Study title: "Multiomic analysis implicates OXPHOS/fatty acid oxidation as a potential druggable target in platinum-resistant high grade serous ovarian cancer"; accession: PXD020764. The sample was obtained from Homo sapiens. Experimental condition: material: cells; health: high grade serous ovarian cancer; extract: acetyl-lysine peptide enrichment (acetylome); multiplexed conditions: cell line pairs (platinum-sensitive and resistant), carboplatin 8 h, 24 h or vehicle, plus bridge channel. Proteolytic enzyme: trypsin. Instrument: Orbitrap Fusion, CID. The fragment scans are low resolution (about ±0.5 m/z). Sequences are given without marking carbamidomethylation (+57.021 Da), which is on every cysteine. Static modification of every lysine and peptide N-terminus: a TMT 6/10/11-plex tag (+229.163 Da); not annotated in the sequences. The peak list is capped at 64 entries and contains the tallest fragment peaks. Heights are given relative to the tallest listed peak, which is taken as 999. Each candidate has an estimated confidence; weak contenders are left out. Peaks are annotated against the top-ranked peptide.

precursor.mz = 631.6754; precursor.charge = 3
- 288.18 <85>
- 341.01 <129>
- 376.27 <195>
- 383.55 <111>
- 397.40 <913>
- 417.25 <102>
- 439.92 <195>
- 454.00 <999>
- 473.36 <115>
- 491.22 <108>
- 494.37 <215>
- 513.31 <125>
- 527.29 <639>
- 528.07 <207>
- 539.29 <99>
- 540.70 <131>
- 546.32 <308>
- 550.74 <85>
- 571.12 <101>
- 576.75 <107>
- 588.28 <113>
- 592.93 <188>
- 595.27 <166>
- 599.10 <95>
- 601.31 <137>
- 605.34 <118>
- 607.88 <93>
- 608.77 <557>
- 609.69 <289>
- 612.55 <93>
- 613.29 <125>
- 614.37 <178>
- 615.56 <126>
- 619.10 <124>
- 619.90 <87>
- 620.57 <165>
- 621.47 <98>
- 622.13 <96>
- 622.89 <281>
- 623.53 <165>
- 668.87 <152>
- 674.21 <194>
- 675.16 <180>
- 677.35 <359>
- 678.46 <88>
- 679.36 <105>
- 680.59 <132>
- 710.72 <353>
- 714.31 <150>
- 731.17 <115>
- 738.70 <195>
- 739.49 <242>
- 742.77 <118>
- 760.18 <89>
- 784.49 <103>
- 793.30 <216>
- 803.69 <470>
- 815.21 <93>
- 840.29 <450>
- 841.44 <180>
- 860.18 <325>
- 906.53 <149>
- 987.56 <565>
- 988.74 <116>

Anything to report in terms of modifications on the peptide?
No, none.

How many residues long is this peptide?
It contains 13 residues.

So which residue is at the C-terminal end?
It is arginine (R).

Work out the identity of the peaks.
454.00: b6^2
397.40: b5^2
527.29: b7^2
987.56: y7
608.77: b8^2
803.69: b11^2
840.29: y6
677.35: y5
860.18: b12^2
546.32: y4
494.37: y7^2
841.44: y6 13C
906.53: b6
341.01: b4^2
988.74: y7 13C
417.25: y3
678.46: y5 13C
550.74: y8^2
288.18: y2

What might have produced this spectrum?
HIAELIFYMEELR [99%]

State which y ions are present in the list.
y2, y3, y4, y5, y6, y7 and y8.

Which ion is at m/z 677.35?
m/z 677.35, ion y5, the last 5 residues (MEELR), charge 1+.